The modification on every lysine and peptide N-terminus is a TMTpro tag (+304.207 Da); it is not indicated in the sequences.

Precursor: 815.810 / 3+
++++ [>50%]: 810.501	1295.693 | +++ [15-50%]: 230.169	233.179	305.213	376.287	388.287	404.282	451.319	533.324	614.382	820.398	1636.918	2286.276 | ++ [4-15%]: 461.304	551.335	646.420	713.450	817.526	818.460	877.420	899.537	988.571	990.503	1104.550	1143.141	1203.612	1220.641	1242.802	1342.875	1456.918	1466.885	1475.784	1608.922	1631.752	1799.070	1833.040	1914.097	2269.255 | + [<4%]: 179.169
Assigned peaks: 451.319 y1; 614.382 y2; 713.450 y3; 810.501 y4; 1242.802 y5; 899.537 y11++; 404.282 b1; 533.324 b2; 820.398 b5; 877.420 b6; 990.503 b7; 1104.550 b8; 1203.612 b9; 818.460 b10++; 376.287 a1; 646.420 internal NVK; 305.213 tag ion
Top hit: VEN[Deamidated]GDGINVKPVYK, probability 0.85; alternatively VEN[Deamidated]GDGLNVKPVYK, probability 0.15
I/L variants: identical fragment masses.
Chemical formula: C92[13C]21H184N20[15N]6O32
Share of listed intensity explained: 57%
Backbone bonds with an ion: 12 of 13
Observed mass: 2444.408 Da
Order not shown by the fragments: G4-D5

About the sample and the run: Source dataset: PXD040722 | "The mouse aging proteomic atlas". The sample comes from Mus musculus. Experimental condition: strain: C57BL/6J; genotype: wild type; mixed in run: ages 6, 15, 24 and 30 months. Digestion of the proteins employed trypsin. MS instrument: Orbitrap Fusion Lumos.